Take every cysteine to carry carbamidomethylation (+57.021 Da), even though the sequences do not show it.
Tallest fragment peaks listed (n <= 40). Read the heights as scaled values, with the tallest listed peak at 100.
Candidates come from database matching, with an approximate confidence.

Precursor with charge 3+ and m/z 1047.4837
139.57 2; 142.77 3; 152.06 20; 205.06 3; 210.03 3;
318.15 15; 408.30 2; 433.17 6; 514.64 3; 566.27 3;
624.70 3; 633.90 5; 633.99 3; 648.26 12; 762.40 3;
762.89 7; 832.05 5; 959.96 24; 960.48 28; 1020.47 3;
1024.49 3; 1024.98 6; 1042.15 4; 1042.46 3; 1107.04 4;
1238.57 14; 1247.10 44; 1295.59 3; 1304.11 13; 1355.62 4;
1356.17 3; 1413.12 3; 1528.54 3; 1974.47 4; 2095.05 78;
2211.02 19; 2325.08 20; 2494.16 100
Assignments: 959.96 [y17(2+)], 1024.49 [y18(2+)], 2211.02 [y19], 2325.08 [y20], 1247.10 [y22(2+)], 1304.11 [y23(2+)], 205.06 [b2], 318.15 [b3], 433.17 [b4], 648.26 [b6], 1238.57 [y22-NH3(2+)], 1295.59 [y23-NH3(2+)]
Hits:
  M[Oxidation]GIDTNPANYEPNSINDNWPRETPPGPK (90%)
Mods: oxidation on M1; Molecular formula: C135H202N38O47S; Precursor mass error: -0.4 ppm; Intensity explained: 36%; Backbone bonds with an ion: 9 of 27; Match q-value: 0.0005; Species: Escherichia coli; Precursor neutral mass: 3139.429 Da; Stretches of unproven order: M1-G2, P7-A8, P12-K28

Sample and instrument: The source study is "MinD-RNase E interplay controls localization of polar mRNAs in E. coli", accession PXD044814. The sample originates from Escherichia coli. Recorded for this sample: strain: chi1488 (minicell-producing); material: minicells (cell poles); extract: anti-GFP pull-down of MS2-GFP-bound RNA, on-bead tryptic digest. Proteolysis: trypsin. Instrument for these spectra: Q Exactive Plus. Charge deconvolution was applied to those fragments whose charge was readable.